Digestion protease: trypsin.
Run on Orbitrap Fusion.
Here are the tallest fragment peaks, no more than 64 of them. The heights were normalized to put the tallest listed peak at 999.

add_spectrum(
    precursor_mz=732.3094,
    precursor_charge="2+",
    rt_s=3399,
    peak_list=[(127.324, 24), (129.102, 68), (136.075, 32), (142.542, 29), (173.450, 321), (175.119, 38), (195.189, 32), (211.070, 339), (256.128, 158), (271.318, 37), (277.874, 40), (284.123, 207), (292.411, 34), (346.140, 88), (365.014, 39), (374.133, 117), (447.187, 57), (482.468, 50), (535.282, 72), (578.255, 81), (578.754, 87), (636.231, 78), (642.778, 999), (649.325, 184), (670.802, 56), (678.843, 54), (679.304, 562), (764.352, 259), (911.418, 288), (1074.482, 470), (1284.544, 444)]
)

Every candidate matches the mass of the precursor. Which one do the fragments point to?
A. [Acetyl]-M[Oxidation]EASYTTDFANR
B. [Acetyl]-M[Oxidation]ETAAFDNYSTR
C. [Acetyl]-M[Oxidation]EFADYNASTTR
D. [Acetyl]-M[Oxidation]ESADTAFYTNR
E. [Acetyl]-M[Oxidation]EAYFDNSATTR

Choose E, [Acetyl]-M[Oxidation]EAYFDNSATTR. Matched b and y ions: 2 for A, 1 for B, 3 for C, 1 for D and 6 for E.

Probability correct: 0.99
Fragment annotation: 136.075 immonium Y, 175.119 y1, 535.282 y5, 649.325 y6, 764.352 y7, 911.418 y8, 1074.482 y9